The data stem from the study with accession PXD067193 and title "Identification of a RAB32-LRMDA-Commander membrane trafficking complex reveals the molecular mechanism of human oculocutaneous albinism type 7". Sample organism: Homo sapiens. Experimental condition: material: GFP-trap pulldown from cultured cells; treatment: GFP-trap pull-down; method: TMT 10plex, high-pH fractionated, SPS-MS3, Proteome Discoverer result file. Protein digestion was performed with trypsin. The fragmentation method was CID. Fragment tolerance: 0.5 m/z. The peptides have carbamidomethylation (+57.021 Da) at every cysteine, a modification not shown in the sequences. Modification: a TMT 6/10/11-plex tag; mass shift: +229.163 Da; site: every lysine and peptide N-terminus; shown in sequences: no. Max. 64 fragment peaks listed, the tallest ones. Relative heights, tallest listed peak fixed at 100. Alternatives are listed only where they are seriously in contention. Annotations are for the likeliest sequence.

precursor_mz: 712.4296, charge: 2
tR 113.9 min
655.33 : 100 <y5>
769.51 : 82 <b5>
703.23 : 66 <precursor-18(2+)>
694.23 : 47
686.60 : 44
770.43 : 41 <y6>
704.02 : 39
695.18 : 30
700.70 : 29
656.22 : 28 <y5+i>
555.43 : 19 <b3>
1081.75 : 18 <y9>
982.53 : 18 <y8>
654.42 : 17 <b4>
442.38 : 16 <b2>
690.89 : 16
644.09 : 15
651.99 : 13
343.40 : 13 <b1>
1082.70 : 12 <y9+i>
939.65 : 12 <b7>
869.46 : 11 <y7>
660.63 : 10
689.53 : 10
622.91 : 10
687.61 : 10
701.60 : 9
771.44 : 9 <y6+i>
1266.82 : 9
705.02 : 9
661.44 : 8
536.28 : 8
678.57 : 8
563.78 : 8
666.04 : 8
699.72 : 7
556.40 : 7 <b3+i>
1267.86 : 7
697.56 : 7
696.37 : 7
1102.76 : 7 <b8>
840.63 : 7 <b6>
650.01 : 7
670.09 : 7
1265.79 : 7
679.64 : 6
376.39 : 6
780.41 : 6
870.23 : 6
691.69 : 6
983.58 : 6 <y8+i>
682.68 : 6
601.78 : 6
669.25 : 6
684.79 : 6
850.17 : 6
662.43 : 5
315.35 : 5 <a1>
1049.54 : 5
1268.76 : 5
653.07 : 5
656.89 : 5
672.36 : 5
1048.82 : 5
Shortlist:
#1 LVLVN[Deamidated]AVYFR: secure
Modified residues: deamidation on N5 | Formula: C66[13C]4H111N14[15N]O16 | Calculated mass: 1422.8438 Da | Mass error: +0.6 ppm | Intensity explained: 51% | Bond coverage: 8 of 9 | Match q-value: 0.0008 | Taxon: Homo sapiens | Neutral mass: 1422.845 Da | Order not fixed by the main ion series: F9-R10